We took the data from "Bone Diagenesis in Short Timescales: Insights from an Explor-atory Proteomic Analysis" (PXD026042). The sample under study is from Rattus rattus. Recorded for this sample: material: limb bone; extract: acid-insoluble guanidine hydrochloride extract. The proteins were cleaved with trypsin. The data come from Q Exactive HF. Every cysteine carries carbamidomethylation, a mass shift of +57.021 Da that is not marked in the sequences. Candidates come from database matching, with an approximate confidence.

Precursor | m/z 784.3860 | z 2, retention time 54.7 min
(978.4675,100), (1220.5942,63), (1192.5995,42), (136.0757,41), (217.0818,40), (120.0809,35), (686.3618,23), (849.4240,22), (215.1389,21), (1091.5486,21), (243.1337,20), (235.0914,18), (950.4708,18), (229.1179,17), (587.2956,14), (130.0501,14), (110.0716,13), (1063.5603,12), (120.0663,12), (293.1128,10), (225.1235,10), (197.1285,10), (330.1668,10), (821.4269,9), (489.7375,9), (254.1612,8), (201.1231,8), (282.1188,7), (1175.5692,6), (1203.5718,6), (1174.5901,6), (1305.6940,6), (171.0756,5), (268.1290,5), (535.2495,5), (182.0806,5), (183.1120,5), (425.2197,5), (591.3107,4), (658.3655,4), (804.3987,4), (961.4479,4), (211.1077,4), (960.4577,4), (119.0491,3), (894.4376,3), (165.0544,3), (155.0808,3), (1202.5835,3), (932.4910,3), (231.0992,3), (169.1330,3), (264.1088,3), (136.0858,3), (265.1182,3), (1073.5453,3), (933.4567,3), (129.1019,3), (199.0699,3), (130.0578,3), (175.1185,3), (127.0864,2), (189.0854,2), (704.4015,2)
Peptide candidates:
1. RPFGEVYELEIDT | very high, 99%
Elemental formula: C71H106N16O24; Error: +0.5 ppm; Backbone bonds with an ion: 9 of 12; Termini: one end was not made by the enzyme; Order not shown by the fragments: R1-P2, F3-E5
Ion assignments: y1 (120.0663) | imm. F (120.0809) | imm. Y (136.0757) | int EV-CO (201.1231) | int EV-H2O (211.1077) | int EL-CO (215.1389) | y2-H2O (217.0818) | int EL-H2O (225.1235) | int EV (229.1179) | y2 (235.0914) | int EL (243.1337) | b2 (254.1612) | int YE-CO (265.1182) | int YE (293.1128) | y3-H2O (330.1668) | b7(2+) (425.2197) | b8(2+) (489.7375) | b5 (587.2956) | a6 (658.3655) | b6 (686.3618) | a7 (821.4269) | b7 (849.4240) | a8 (950.4708) | b8-H2O (960.4577) | b8-NH3 (961.4479) | b8 (978.4675) | a9 (1063.5603) | b9-H2O (1073.5453) | b9 (1091.5486) | a10 (1192.5995) | b10-H2O (1202.5835) | b10-NH3 (1203.5718) | b10 (1220.5942)